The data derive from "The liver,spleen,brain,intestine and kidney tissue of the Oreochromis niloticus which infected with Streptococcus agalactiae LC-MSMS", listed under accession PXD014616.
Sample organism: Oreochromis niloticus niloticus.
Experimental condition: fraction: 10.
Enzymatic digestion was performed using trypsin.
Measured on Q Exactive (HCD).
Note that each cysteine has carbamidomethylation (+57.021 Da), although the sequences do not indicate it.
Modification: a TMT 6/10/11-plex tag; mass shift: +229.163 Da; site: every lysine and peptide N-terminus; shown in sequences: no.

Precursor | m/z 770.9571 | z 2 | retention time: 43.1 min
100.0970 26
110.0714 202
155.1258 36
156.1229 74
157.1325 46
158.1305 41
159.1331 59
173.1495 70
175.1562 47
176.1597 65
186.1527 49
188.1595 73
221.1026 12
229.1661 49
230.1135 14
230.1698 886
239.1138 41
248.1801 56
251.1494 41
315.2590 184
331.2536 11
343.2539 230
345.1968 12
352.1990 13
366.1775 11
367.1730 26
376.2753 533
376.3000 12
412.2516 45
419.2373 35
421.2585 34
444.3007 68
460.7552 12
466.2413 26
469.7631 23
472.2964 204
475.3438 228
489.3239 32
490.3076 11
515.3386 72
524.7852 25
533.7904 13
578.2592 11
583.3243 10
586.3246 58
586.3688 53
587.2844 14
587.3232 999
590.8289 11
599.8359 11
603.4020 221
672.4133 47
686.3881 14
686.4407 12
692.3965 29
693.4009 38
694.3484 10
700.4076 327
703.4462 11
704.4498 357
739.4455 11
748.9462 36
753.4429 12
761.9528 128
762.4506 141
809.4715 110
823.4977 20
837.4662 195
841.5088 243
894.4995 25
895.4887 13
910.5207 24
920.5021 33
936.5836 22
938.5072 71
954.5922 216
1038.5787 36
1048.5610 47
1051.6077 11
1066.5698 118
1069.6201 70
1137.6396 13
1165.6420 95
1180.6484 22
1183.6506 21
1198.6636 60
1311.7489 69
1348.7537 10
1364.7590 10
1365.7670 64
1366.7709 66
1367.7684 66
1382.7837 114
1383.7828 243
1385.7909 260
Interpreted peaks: imm H = 110.0714, int. HT-H2O = 221.1026, int. TQ = 230.1135, cleaved tag = 230.1698, int. HT = 239.1138, int. LH = 251.1494, a1 = 315.2590, b1 = 343.2539, int. LHT = 352.1990, int. DLH = 366.1775, int. HTQ = 367.1730, y1 = 376.2753, y5-H2O++ = 412.2516, b5++ = 419.2373, y5++ = 421.2585, a2 = 444.3007, b6-H2O++ = 460.7552, int. HTQV = 466.2413, b6++ = 469.7631, b2 = 472.2964, y2 = 475.3438, b7-H2O++ = 524.7852, b7++ = 533.7904, b8++ = 583.3243, b3 = 587.3232, y8-H2O++ = 590.8289, y8++ = 599.8359, y3 = 603.4020, a4 = 672.4133, y4-H2O = 686.4407, b4 = 700.4076, y4 = 704.4498, precursor-H2O++ = 761.9528, precursor-NH3++ = 762.4506, a5 = 809.4715, y5-H2O = 823.4977, b5 = 837.4662, y5 = 841.5088, a6 = 910.5207, b6-H2O = 920.5021, y6-H2O = 936.5836, b6 = 938.5072, y6 = 954.5922, a7 = 1038.5787, b7-H2O = 1048.5610, y7-H2O = 1051.6077, b7 = 1066.5698, y7 = 1069.6201, a8 = 1137.6396, b8 = 1165.6420, y8-H2O = 1180.6484, y8 = 1198.6636
Proposed peptide: LEDLHTQVK
Match probability: 0.99
PTMs: only the fixed ones | Elemental formula: C63[13C]8H119N15[15N]2O20 | Theoretical neutral mass: 1539.9026 Da | Bond coverage: 8 of 8 | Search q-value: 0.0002